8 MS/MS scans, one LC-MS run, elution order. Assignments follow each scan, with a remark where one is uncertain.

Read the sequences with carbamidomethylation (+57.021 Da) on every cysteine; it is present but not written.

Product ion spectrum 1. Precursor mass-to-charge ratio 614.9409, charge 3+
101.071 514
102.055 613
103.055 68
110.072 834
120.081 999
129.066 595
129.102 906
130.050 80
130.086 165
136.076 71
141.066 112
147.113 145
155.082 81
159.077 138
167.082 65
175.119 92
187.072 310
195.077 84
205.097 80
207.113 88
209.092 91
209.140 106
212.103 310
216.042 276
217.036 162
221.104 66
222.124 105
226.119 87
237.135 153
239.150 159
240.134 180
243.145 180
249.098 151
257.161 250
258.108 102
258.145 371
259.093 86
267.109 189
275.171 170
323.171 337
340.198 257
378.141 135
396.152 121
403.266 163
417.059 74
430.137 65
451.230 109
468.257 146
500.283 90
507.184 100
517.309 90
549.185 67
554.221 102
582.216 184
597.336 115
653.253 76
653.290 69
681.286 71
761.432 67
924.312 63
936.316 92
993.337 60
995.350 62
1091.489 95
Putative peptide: AGEEEHVY[+79.9663]SFPNKQK
Confidence: high, 98%
PTMs: phosphorylation on Y8; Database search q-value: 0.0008; Species: Mus musculus
Identified fragments: 120.08 = imm F | 129.10 = y1-H2O | 110.07 = imm H | 102.06 = imm E | 129.07 = b2 | 101.07 = a2 | 258.15 = y2-NH3 | 216.04 = imm Y(ph) | 340.20 = int. PNK | 257.16 = y2-H2O | 275.17 = y2 | 130.09 = y1-NH3 | 403.27 = y3 | 468.26 = int. PNKQ | 147.11 = y1 | 378.14 = int. EEH-H2O | 396.15 = int. EEH | 597.34 = y5-NH3 | 258.11 = b3 | 1091.49 = y8 | 517.31 = y4 | 500.28 = y4-NH3 | 653.25 = b6 | 136.08 = imm Y | 761.43 = y6 | 430.14 = int. VY[+79.9663]S | 995.35 = b8

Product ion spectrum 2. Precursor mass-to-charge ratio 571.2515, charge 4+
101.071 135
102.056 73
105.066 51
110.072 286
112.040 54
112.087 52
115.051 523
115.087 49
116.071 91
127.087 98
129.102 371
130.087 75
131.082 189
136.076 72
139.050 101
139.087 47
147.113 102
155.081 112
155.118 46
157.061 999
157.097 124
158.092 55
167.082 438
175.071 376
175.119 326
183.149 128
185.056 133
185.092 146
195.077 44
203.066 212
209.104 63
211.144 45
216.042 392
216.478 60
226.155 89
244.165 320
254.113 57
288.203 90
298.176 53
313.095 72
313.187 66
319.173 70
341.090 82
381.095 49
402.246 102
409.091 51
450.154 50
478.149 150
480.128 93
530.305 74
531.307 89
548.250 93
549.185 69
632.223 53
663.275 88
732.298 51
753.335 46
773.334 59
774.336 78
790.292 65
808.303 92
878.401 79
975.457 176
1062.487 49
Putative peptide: SDPY[+79.9663]HATTGPLSPSKDCGSPK
Confidence: low, 60%
Other candidates: SDPYHAT[+79.9663]TGPLSPSKDCGSPK [very low, 15%]; SDPYHATT[+79.9663]GPLSPSKDCGSPK [very low, 15%]
The site of the modification is ambiguous.
Species: Mus musculus
Identified fragments (top candidate): 216.04 = imm Y(ph) | 175.07 = a2 | 129.10 = y1-H2O | 244.17 = y2 | 110.07 = imm H | 203.07 = b2 | 975.46 = y9 | 478.15 = int. PY[+79.9663]H | 185.06 = b2-H2O | 157.10 = y3-H2O²⁺ | 147.11 = y1 | 548.25 = y5 | 226.16 = y2-H2O | 663.28 = y6 | 878.40 = y8 | 130.09 = y1-NH3 | 136.08 = imm Y | 549.19 = int. PY[+79.9663]HA | 313.19 = y3-H2O | 298.18 = int. PLS | 1062.49 = y10

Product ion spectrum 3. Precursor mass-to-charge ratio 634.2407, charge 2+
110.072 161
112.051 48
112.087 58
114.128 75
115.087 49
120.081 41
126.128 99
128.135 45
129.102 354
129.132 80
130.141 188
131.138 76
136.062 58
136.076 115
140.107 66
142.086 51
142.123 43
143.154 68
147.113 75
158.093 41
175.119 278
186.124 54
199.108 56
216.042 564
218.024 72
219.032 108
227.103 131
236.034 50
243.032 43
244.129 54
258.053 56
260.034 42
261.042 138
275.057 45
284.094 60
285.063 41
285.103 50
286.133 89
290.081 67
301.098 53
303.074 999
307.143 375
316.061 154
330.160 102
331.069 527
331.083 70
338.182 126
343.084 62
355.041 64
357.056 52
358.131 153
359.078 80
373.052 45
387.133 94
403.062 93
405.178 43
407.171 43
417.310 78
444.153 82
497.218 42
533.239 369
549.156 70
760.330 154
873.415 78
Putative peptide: SY[+79.9663]LSGM[+15.9949]PECK
Confidence: fairly high, 95%
PTMs: phosphorylation on Y2 and oxidation on M6; Species: Mus musculus
Identified fragments: 303.07 = a2 | 216.04 = imm Y(ph) | 331.07 = b2 | 307.14 = y2 | 533.24 = y4 | 129.10 = y1-H2O | 760.33 = y7-CH4SO | 136.08 = imm Y | 387.13 = int. PEC | 444.15 = b3 | 873.42 = y8-CH4SO | 147.11 = y1 | 405.18 = int. LSGM[+15.9949]

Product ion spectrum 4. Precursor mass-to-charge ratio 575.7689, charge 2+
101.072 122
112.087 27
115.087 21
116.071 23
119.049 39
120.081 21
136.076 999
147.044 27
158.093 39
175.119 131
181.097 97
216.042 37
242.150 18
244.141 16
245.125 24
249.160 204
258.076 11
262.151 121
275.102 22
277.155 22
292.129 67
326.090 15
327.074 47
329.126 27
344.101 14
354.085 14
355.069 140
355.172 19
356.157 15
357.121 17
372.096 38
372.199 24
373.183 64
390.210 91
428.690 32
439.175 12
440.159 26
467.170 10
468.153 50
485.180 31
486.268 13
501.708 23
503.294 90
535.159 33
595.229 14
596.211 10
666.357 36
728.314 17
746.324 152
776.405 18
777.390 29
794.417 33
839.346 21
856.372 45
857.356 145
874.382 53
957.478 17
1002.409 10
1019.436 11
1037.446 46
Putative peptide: IY[+79.9663]QYIQSR
Confidence: fairly high, 90%
Other candidates: IYQY[+79.9663]IQSR [very low, 5%]
The site of the modification is ambiguous.
PTMs: phosphorylation on Y2; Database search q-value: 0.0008
Identified fragments (top candidate): 136.08 = imm Y | 249.16 = int. YI-CO | 175.12 = y1 | 101.07 = imm Q | 262.15 = y2 | 390.21 = y3 | 503.29 = y4 | 292.13 = int. QY | 373.18 = y3-NH3 | 468.15 = b3-NH3 | 1037.45 = y7 | 158.09 = y1-NH3 | 372.10 = int. Y[+79.9663]Q | 216.04 = imm Y(ph) | 666.36 = y5 | 535.16 = int. Y[+79.9663]QY | 794.42 = y6 | 485.18 = b3 | 777.39 = y6-NH3 | 329.13 = a2 | 112.09 = imm R-NH3 | 245.13 = y2-NH3 | 372.20 = y3-H2O | 277.16 = int. YI | 242.15 = int. IQ | 776.41 = y6-H2O | 357.12 = b2 | 244.14 = y2-H2O | 344.10 = int. Y[+79.9663]Q-CO | 486.27 = y4-NH3 | 1019.44 = y7-H2O | 467.17 = b3-H2O

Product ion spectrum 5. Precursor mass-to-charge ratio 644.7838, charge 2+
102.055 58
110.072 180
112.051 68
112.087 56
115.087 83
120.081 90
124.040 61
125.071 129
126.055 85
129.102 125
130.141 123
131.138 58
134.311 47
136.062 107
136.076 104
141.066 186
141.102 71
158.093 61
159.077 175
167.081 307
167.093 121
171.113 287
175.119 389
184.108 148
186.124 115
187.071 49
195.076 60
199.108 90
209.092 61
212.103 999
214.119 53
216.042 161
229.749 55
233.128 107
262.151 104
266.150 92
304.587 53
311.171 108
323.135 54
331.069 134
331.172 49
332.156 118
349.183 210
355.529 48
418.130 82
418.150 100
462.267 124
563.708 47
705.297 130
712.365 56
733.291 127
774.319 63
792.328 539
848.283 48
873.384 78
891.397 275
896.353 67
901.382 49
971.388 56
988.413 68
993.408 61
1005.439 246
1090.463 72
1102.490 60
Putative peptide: TPPPYSVY[+79.9663]ER
Confidence: fairly high, 85%
Other candidates: TPPPY[+79.9663]SVYER [very low, 10%]
The site of the modification is ambiguous.
PTMs: phosphorylation on Y8; Species: Mus musculus
Identified fragments (top candidate): 175.12 = y1 | 171.11 = a2 | 216.04 = imm Y(ph) | 733.29 = y5 | 136.08 = imm Y | 199.11 = b2 | 1090.46 = y8 | 896.35 = y6 | 993.41 = y7 | 158.09 = y1-NH3 | 102.06 = imm E | 112.09 = imm R-NH3

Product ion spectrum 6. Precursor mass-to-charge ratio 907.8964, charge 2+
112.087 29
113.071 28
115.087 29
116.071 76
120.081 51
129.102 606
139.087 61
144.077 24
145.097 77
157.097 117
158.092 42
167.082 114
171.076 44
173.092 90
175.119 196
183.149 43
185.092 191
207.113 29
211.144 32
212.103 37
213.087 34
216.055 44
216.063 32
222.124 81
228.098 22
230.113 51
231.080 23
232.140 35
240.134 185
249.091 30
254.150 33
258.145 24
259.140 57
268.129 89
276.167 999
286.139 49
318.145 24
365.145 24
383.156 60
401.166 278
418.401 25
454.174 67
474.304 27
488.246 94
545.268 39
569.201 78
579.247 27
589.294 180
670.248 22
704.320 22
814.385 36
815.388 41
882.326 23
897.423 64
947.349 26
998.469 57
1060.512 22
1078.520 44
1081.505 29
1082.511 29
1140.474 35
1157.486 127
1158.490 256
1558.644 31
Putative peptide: EKPSTDPLY[+79.9663]DTPDTR
Confidence: high, 98%
PTMs: phosphorylation on Y9; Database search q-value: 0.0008; Species: Mus musculus
Identified fragments: 276.17 = y2 | 401.17 = int. PSTD | 175.12 = y1 | 240.13 = b2-H2O | 589.29 = y5 | 1157.49 = y9 | 488.25 = y4 | 268.13 = int. PST-H2O | 569.20 = int. DPLY[+79.9663] | 454.17 = int. PLY[+79.9663] | 259.14 = y2-NH3 | 286.14 = int. PST | 158.09 = y1-NH3 | 112.09 = imm R-NH3 | 579.25 = y9²⁺ | 947.35 = y7 | 258.15 = b2 | 704.32 = y6 | 670.25 = int. PLY[+79.9663]DT

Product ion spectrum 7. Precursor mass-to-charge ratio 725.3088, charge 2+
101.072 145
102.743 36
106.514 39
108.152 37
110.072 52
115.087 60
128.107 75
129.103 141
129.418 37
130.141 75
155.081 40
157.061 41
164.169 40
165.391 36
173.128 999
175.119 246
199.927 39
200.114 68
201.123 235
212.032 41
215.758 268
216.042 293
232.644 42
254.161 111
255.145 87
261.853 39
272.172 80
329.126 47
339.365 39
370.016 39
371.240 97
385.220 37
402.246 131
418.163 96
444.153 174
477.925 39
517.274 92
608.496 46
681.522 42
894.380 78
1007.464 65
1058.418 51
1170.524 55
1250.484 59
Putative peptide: TVY[+79.9663]LCTDDNLR
Confidence: high, 98%
PTMs: phosphorylation on Y3; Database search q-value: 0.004
Identified fragments: 173.13 = a2 | 216.04 = imm Y(ph) | 175.12 = y1 | 201.12 = b2 | 444.15 = b3 | 402.25 = y3 | 517.27 = y4 | 385.22 = y3-NH3

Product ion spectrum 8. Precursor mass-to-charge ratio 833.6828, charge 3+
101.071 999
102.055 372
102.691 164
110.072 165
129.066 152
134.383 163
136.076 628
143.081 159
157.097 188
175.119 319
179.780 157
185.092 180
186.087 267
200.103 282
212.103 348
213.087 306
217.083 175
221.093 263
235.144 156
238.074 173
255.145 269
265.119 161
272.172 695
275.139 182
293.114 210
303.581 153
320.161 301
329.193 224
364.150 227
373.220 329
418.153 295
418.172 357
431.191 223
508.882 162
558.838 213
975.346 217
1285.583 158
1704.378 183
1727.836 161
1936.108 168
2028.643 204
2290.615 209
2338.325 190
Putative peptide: VGQGYVYEAAQTEQDEY[+79.9663]DTPR
Confidence: medium, 80%
Other candidates: VGQGYVYEAAQTEQDEYDT[+79.9663]PR [very low, 5%]
The site of the modification is ambiguous.
Species: Mus musculus
Identified fragments (top candidate): 101.07 = imm Q | 272.17 = y2 | 136.08 = imm Y | 102.06 = imm E | 373.22 = y3 | 175.12 = y1 | 320.16 = int. GYV | 255.15 = y2-NH3 | 364.15 = int. YEA | 975.35 = y7 | 157.10 = b2

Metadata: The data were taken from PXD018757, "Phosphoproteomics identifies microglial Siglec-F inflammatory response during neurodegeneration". Biological source: Mus musculus. Phosphoproteomics of mouse models of neurodegeneration (CK-p25, 5XFAD, Tau P301S) in hippocampus and cortex, compared with wild-type or control mice. TMT-multiplexed peptides were enriched for phosphotyrosine, MAPK/CDK substrate motifs or global phosphopeptides. Urea lysis, trypsin digestion, TMT 6/10-plex labelling, pTyr IP plus IMAC, pSer/pThr motif IP, high-pH fractionation, Fe-NTA; nanoLC-MS/MS on Q Exactive Plus/HF-X Orbitrap, HCD. Recorded for this sample: method: TMT labelled, phosphopeptide enrichment, LC-MS/MS; extract: phosphotyrosine enrichment. The protease here was trypsin. These are HCD spectra.